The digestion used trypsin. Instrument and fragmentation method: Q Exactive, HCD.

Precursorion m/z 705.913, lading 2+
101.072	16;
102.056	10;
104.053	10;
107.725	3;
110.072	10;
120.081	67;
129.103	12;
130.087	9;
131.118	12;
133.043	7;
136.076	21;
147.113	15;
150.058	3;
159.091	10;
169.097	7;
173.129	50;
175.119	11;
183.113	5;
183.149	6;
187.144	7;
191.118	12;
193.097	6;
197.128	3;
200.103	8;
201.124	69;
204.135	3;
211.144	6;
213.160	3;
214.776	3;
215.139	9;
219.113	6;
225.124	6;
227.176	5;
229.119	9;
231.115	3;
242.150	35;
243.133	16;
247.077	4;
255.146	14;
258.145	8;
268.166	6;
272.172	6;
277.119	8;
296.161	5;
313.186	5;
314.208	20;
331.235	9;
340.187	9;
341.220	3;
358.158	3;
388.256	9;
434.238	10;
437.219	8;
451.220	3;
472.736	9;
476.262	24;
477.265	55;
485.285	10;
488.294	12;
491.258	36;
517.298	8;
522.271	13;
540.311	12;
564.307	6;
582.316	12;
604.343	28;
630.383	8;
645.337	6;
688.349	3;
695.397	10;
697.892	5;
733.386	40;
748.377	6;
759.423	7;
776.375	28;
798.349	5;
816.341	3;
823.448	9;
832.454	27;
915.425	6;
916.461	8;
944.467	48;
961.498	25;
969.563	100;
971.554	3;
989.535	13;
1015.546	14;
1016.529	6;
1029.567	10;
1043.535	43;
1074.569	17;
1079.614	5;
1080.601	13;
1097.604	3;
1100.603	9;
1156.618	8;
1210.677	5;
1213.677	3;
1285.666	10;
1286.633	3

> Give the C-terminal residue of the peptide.
Lysine (K)

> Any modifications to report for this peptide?
No, none.

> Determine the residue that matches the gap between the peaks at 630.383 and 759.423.
The gap equals 129.040 and corresponds to glutamate (E), which has a residue mass of 129.043.

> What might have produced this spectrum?
SLLQPLELELQK
How sure: high, 99%

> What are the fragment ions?
101.072 immonium Q, 102.056 immonium E, 129.103 y1-H2O, 130.087 y1-NH3, 147.113 y1, 173.129 a2, 183.113 b2-H2O, 201.124 b2, 258.145 y2-NH3, 314.208 b3, 340.187 int(PLE), 388.256 y3, 485.285 y8++, 517.298 y4, 540.311 y9-H2O++, 582.316 int(PLELE), 630.383 y5, 695.397 int(PLELEL), 759.423 y6, 969.563 y8, 1079.614 y9-H2O, 1080.601 y9-NH3

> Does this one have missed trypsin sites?
No missed cleavages.

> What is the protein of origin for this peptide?
Glucoside xylosyltransferase 1 (GXYLT1, Q5ZKI6, Gallus gallus), residues 390 to 401.

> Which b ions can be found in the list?
b2 and b3.

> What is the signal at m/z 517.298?
Peak at m/z 517.298, assigned y4: the last 4 residues (ELQK), charge 1+.